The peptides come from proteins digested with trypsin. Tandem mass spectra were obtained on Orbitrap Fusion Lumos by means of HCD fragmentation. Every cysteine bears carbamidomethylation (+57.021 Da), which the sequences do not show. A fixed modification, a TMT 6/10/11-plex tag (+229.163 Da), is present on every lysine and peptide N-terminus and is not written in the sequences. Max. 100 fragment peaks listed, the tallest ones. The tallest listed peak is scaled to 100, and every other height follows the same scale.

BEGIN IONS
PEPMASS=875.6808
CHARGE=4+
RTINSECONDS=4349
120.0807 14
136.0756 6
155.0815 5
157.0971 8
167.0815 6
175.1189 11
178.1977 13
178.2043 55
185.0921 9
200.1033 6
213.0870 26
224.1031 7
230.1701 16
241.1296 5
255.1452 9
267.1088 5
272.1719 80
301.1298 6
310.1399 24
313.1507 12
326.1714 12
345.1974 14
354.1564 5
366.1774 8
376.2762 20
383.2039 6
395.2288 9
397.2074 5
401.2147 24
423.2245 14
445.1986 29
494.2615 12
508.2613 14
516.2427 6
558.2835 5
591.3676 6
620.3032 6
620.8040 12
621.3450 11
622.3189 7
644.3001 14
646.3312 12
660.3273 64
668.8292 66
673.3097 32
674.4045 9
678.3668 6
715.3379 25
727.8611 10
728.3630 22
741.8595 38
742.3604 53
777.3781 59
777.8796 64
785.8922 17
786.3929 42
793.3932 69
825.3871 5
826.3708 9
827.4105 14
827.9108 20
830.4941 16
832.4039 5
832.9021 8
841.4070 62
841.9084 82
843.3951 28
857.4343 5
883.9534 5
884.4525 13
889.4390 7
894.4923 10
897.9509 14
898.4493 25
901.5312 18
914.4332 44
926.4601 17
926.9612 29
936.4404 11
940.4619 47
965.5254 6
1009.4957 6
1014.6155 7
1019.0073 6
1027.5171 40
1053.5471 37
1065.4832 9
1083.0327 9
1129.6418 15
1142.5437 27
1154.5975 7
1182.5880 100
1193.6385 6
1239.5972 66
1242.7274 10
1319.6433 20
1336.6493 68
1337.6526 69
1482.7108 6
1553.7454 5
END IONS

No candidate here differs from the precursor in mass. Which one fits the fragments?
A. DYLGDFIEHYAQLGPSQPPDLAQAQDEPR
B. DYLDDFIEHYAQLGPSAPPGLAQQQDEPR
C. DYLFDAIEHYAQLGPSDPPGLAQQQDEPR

Option A. b and y ion matches: 32 for A, 10 for B and 9 for C.

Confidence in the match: 99%
Peak annotations:
| m/z | ion |
|---|---|
| 175.1189 | y1 +R |
| 272.1719 | y2 +P |
| 401.2147 | y3 +E |
| 516.2427 | y4 +D |
| 644.3001 | y5 +Q |
| 715.3379 | y6 +A |
| 843.3951 | y7 +Q |
| 914.4332 | y8 +A |
| 1027.5171 | y9 +L |
| 1142.5437 | y10 +D |
| 1239.5972 | y11 +P |
| 620.3032 | y11++ |
| 1336.6493 | y12 +P |
| 668.8292 | y12++ |
| 1009.4957 | y19++ |
| 345.1974 | b1 +D |
| 508.2613 | b2 +Y |
| 621.3450 | b3 +L |
| 678.3668 | b4 +G |
| 793.3932 | b5 +D |
| 940.4619 | b6 +F |
| 1053.5471 | b7 +I |
| 1182.5880 | b8 +E |
| 1319.6433 | b9 +H |
| 660.3273 | b9++ |
| 1482.7108 | b10 +Y |
| 741.8595 | b10++ |
| 1553.7454 | b11 +A |
| 777.3781 | b11++ |
| 841.4070 | b12++ +Q |
| 897.9509 | b13++ +L |
| 926.4601 | b14++ +G |
| 255.1452 | y2-NH3 |
| 383.2039 | y3-H2O |
| 825.3871 | y7-H2O |
| 826.3708 | y7-NH3 |
| 832.4039 | b12-H2O++ |
| 889.4390 | b13-NH3++ |
| 1154.5975 | a8 |
| 155.0815 | int GP |
| 157.0971 | int PS-CO |
| 167.0815 | int PS-H2O |
| 185.0921 | int PS |
| 200.1033 | int AQ |
| 213.0870 | int PD |
| 267.1088 | int EH |
| 301.1298 | int HY |
| 310.1399 | int PPD |
| 313.1507 | int PSQ |
| 326.1714 | int PDL |
| 397.2074 | int PDLA |
| 423.2245 | int PPDL |
| 494.2615 | int PPDLA |
| 622.3189 | int PPDLAQ |
| 120.0807 | Imm-F |
| 136.0756 | Imm-Y |
| 230.1701 | intact tag |
| 742.3604 | b10++ M+1 |
| 777.8796 | b11++ M+1 |
| 832.9021 | b12-H2O++ M+1 |
| 841.9084 | b12++ M+1 |
| 898.4493 | b13++ M+1 |
| 926.9612 | b14++ M+1 |
| 1337.6526 | y12 M+1 |